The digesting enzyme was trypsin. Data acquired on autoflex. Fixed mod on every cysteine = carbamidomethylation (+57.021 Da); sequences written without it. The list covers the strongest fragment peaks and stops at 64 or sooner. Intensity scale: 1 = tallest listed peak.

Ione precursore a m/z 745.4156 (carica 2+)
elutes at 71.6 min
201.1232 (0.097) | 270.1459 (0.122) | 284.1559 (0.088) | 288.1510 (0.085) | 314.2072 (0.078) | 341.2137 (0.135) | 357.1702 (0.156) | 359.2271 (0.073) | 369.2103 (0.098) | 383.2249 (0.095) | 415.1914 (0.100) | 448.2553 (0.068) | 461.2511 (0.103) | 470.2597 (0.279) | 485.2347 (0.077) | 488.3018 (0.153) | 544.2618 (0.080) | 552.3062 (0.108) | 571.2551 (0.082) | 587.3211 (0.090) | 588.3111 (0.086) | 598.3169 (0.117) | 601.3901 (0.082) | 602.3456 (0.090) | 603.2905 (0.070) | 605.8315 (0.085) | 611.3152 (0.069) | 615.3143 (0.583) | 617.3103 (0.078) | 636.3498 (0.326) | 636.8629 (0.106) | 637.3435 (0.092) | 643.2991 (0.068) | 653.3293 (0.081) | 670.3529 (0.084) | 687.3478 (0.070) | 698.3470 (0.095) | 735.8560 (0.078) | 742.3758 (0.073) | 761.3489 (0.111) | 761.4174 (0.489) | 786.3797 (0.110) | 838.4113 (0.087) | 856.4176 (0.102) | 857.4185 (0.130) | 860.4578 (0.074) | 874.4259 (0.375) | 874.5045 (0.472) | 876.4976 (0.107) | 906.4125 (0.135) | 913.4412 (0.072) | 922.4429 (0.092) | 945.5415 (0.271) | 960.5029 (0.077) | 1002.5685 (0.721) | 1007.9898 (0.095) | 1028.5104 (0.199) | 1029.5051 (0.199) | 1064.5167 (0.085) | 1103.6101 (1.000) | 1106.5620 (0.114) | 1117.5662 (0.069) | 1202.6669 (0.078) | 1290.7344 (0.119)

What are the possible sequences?
  ISSVTGAICLDILK (prob. 0.99)

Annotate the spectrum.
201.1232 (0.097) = b2 | 270.1459 (0.122) = b3-H2O | 284.1559 (0.088) = ? | 288.1510 (0.085) = b3 | 314.2072 (0.078) = ? | 341.2137 (0.135) = ? | 357.1702 (0.156) = ? | 359.2271 (0.073) = ? | 369.2103 (0.098) = b4-H2O | 383.2249 (0.095) = ? | 415.1914 (0.100) = ? | 448.2553 (0.068) = ? | 461.2511 (0.103) = ? | 470.2597 (0.279) = b5-H2O | 485.2347 (0.077) = ? | 488.3018 (0.153) = y4 | 544.2618 (0.080) = ? | 552.3062 (0.108) = y10^2 | 571.2551 (0.082) = ? | 587.3211 (0.090) = ? | 588.3111 (0.086) = ? | 598.3169 (0.117) = b7-H2O | 601.3901 (0.082) = y5 | 602.3456 (0.090) = ? | 603.2905 (0.070) = ? | 605.8315 (0.085) = ? | 611.3152 (0.069) = ? | 615.3143 (0.583) = ? | 617.3103 (0.078) = ? | 636.3498 (0.326) = y12-H2O^2 | 636.8629 (0.106) = ? | 637.3435 (0.092) = ? | 643.2991 (0.068) = ? | 653.3293 (0.081) = ? | 670.3529 (0.084) = ? | 687.3478 (0.070) = ? | 698.3470 (0.095) = ? | 735.8560 (0.078) = ? | 742.3758 (0.073) = ? | 761.3489 (0.111) = ? | 761.4174 (0.489) = y6 | 786.3797 (0.110) = ? | 838.4113 (0.087) = ? | 856.4176 (0.102) = ? | 857.4185 (0.130) = ? | 860.4578 (0.074) = ? | 874.4259 (0.375) = ? | 874.5045 (0.472) = y7 | 876.4976 (0.107) = ? | 906.4125 (0.135) = ? | 913.4412 (0.072) = ? | 922.4429 (0.092) = ? | 945.5415 (0.271) = y8 | 960.5029 (0.077) = ? | 1002.5685 (0.721) = y9 | 1007.9898 (0.095) = ? | 1028.5104 (0.199) = ? | 1029.5051 (0.199) = ? | 1064.5167 (0.085) = ? | 1103.6101 (1.000) = y10 | 1106.5620 (0.114) = ? | 1117.5662 (0.069) = b11 | 1202.6669 (0.078) = y11 | 1290.7344 (0.119) = ?

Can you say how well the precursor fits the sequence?
m/z calculated: 745.4184. Resulting error: -3.7 ppm.